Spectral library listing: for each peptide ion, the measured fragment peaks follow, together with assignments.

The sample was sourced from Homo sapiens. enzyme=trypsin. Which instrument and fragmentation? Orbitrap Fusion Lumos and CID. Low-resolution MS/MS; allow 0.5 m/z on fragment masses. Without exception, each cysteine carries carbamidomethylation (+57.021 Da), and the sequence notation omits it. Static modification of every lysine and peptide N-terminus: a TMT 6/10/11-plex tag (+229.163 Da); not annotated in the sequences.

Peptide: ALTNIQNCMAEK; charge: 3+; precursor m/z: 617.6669
(371.71) 91 / (376.30) 523 [y1] / (420.17) 90 / (431.80) 97 / (434.28) 97 [y5(2+)] / (491.28) 169 [y6(2+)] / (492.85) 133 [b7(2+)] / (498.47) 82
(501.36) 104 / (505.37) 606 [y2] / (527.36) 264 / (555.31) 145 [y7(2+)] / (558.47) 93 / (564.30) 70 / (566.44) 123 / (572.87) 1000 [b8(2+)]
(576.38) 578 [y3] / (577.13) 71 / (581.65) 122 / (585.01) 218 / (590.95) 255 / (592.97) 334 / (596.36) 80 / (599.50) 85
(605.96) 189 / (608.97) 157 / (629.46) 153 [b4 or b9-H2O(2+)] / (638.42) 199 [b9(2+)] / (665.40) 102 / (673.93) 812 [b10(2+)] / (702.12) 84 / (702.78) 76
(707.39) 241 [y4] / (730.03) 84 / (738.42) 357 [b11(2+)] / (742.46) 227 [b5] / (867.46) 79 [y5] / (870.53) 199 [b6] / (981.46) 77 [y6] / (984.61) 71 [b7]
Confidence: 0.99

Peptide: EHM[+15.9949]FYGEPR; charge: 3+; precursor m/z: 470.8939
(230.20) 175 / (248.56) 100 [b2(2+)] / (272.19) 667 [y2] / (273.19) 51 / (290.18) 48 / (322.20) 460 [b3(2+)] / (345.44) 439 / (359.25) 41 [b1]
(376.31) 41 / (381.73) 187 / (395.74) 422 [b4(2+)] / (401.67) 49 / (402.36) 51 / (426.29) 61 / (433.36) 158 / (449.60) 915
(453.07) 80 / (458.25) 480 [y4 or y7(2+)] / (462.08) 108 / (463.24) 158 / (477.23) 54 [b5(2+)] / (496.29) 351 [b2] / (505.75) 99 [b6(2+)] / (508.31) 82
(538.32) 151 / (539.57) 98 / (556.31) 119 / (570.27) 1000 [b7(2+)] / (583.38) 88 / (595.10) 196 / (596.42) 368 / (621.36) 331 [y5]
(711.40) 187 / (721.42) 63 / (768.41) 205 [y6] / (782.52) 349 / (783.50) 403 / (784.48) 167 / (785.46) 256 / (786.45) 296
Confidence: 0.99

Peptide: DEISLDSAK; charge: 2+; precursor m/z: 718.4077
(230.17) 161 / (345.28) 144 [b1] / (376.32) 222 [y1] / (414.34) 187 / (474.33) 340 [b2] / (485.38) 162 / (495.41) 90 / (513.36) 443
(534.44) 863 [y3] / (565.42) 128 / (587.47) 217 [b3] / (612.46) 667 / (649.46) 184 [y4] / (661.51) 1000 / (674.44) 163 [b4] / (696.56) 135
(701.75) 91 / (703.52) 82 / (709.51) 375 [precursor-H2O(2+)] / (747.54) 98 / (762.52) 108 [y5] / (775.56) 661 / (787.55) 90 [b5] / (812.05) 214
(824.56) 681 / (849.59) 350 [y6] / (871.55) 115 / (902.56) 865 [b6] / (923.62) 468 / (962.64) 200 [y7] / (1022.73) 85 / (1060.62) 120 [b8]
(1078.66) 82 / (1091.71) 142 [y8] / (1206.74) 339 / (1277.74) 409 / (1278.74) 477 / (1279.76) 172 / (1280.77) 289 / (1281.74) 313
Confidence: 0.99